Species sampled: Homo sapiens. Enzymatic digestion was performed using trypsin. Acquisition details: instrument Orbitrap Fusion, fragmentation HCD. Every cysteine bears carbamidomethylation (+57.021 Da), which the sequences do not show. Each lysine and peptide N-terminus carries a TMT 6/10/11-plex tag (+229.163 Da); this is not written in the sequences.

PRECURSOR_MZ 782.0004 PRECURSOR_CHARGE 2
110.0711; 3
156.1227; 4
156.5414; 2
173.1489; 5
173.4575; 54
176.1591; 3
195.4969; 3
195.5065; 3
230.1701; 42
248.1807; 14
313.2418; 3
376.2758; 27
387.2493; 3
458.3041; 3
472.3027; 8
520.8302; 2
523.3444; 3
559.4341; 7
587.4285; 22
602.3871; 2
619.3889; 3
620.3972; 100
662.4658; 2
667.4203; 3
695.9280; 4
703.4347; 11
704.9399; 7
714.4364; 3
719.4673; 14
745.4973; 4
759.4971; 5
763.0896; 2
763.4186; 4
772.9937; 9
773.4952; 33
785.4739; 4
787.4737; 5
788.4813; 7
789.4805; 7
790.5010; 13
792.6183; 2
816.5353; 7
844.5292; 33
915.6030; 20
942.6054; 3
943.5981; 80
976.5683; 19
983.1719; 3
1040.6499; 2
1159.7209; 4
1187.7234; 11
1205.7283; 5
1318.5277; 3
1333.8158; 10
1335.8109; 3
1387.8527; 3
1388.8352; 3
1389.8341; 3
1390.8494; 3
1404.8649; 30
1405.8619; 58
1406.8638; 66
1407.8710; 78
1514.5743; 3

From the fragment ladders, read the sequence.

A precursor at m/z 782.0004 with charge 2+ means a neutral mass of 1561.986 Da.

y-ion series, C-terminus onward, starting at 19.018 (water plus a proton):
y1 376.2758: +357.2580 = K(+229.16)
y2 523.3444: +147.0686 = F
y3 620.3972: +97.0528 = P
y4 719.4673: +99.0701 = V
y5 790.5010: +71.0337 = A
y(n) 976.5683: +186.0673 = a gap, perhaps W, or A + D, or E + G
From the final y ion to the whole peptide (MH+): 586.43 = K(+229.16) with the terminal +229.16

Reading the b ions from the N-terminus, with a proton (1.007) as the start:
b1 587.4285: +586.4212 = K(+229.16) with the terminal +229.16
b(n) 773.4952: +186.0667 = a gap, perhaps W, or A + D, or E + G
b(n) 844.5292: +71.0340 = A
b(n) 943.5981: +99.0689 = V
b(n) 1040.6499: +97.0518 = P
b(n) 1187.7234: +147.0735 = F
From the last b ion to the whole peptide (MH+, less water): 357.26 = K(+229.16)

These steps get as far as K<186.0667>AVPFK, leaving the gaps open.

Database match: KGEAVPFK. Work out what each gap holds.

- GE: calculated 186.064, observed 186.0667
The whole peptide comes to 1561.980 Da, against 1561.986 measured.

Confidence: secure
Peaks accounted for:
230.17: intact tag
376.28: y(1)
472.30: b(5)++
520.83: b(6)++
523.34: y(2)
559.43: a(1)
587.43: b(1)
602.39: y(3)-H2O
620.40: y(3)
719.47: y(4)
745.50: a(3)
772.99: p-H2O++
773.50: b(3)
790.50: y(5)
816.54: a(4)
844.53: b(4)
915.60: a(5)
943.60: b(5)
976.57: y(7)
1040.65: b(6)
1159.72: a(7)
1187.72: b(7)